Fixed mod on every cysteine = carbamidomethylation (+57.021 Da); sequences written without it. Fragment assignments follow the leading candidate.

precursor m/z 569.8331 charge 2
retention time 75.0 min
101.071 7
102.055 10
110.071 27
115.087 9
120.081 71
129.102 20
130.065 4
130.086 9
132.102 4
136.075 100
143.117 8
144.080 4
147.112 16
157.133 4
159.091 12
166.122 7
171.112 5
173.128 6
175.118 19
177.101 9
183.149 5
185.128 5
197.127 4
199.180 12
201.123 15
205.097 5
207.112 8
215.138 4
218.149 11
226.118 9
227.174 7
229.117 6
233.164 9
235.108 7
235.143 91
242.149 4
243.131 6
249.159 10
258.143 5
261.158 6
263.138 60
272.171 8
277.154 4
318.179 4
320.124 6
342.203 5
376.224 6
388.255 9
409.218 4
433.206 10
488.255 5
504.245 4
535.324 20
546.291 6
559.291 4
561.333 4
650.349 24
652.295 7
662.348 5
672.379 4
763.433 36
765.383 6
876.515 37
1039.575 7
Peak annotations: y1 +K at 147.112 | y2 +A at 218.149 | y4 +GL at 388.255 | y5 +F at 535.324 | y6 +D at 650.349 | y7 +I at 763.433 | y8 +I at 876.515 | y9 +Y at 1039.575 | b2 +VY at 263.138 | b3 +I at 376.224 | y1-H2O at 129.102 | y1-NH3 at 130.086 | y2-NH3 at 201.123 | a2 at 235.143 | int. GL-CO at 143.117 | int. LA-CO at 157.133 | int. GL at 171.112 | int. FG-CO at 177.101 | int. LA at 185.128 | int. II-CO at 199.180 | int. FG at 205.097 | int. II at 227.174 | int. ID at 229.117 | int. GLA at 242.149 | int. YI-CO at 249.159 | int. YI at 277.154 | int. FGL at 318.179 | int. DFG at 320.124 | int. IID at 342.203 | int. IDFG at 433.206 | immonium F at 120.081 | immonium Y at 136.075
Likeliest peptide: VYIIDFGLAK
Match confidence: very strong
PTMs: none; Theoretical neutral mass: 1137.6434 Da; Error: +7.2 ppm; Explained intensity: 74%; Bonds covered: 8 of 9; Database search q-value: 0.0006; Observed mass: 1137.652 Da; Termini: one end was not made by the enzyme; Order taken from the database: G7-L8

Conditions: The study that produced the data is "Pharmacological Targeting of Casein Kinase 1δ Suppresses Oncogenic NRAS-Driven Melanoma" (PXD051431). Biological source: Homo sapiens. Sample conditions: material: cells; treatment: bait: FLAG-S-USP46; extract: tandem affinity purification (anti-FLAG then S-protein). The digestion used trypsin. Fragmentation: HCD; instrument: Q Exactive.